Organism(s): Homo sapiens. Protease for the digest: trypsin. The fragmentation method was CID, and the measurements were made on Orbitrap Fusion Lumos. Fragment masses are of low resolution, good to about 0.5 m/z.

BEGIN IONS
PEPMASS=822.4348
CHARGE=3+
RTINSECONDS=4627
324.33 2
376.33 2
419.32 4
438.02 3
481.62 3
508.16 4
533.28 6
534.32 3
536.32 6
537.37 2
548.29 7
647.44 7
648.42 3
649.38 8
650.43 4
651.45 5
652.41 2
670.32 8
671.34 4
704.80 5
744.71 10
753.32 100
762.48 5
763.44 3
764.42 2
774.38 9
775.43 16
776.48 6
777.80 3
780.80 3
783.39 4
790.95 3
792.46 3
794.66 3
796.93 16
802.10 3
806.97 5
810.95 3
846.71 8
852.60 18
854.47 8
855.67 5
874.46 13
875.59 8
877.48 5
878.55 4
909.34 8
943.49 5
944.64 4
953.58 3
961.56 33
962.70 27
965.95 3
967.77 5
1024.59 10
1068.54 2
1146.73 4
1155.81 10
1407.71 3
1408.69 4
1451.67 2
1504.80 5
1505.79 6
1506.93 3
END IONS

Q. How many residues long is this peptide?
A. Residues: 21.

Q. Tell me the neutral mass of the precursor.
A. Neutral mass: 2464.283 Da; formula: (m/z − 1.00728) × 3.

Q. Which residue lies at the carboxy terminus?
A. Arginine [R].

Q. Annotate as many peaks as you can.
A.
| m/z | ion |
|---|---|
| 753.32 | y13++ |
| 961.56 | b8 |
| 775.43 | b6 |
| 874.46 | b7 |
| 1155.81 | b10 |
| 854.47 | y7 |
| 875.59 | b7 iso1 |
| 670.32 | y5 |
| 548.29 | b4 |
| 647.44 | b5 |
| 776.48 | b6 iso1 |
| 533.28 | y4 |
| 1504.80 | y13 |
| 943.49 | b8-H2O |
| 783.39 | y6 |
| 419.32 | y3 |
| 671.34 | y5 iso1 |
| 953.58 | y8 |
| 648.42 | b5 iso1 |
| 1407.71 | y12 |

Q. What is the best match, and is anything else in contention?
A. (+229.16)-GFGGVQVSPPNENVAIHNPFR
Match probability: 0.99
Next best: none

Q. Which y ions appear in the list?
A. y3, y4, y5, y6, y7, y8, y12 and y13.

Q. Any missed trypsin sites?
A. There are none.

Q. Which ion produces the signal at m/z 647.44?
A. The ion b5 accounts for m/z 647.44: the first 5 residues (GFGGV), charge 1+.

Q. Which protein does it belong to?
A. Alpha-amylase 1A (AMY1A, P0DUB6), residues 51 to 71 (other genes whose proteins hold it: 1).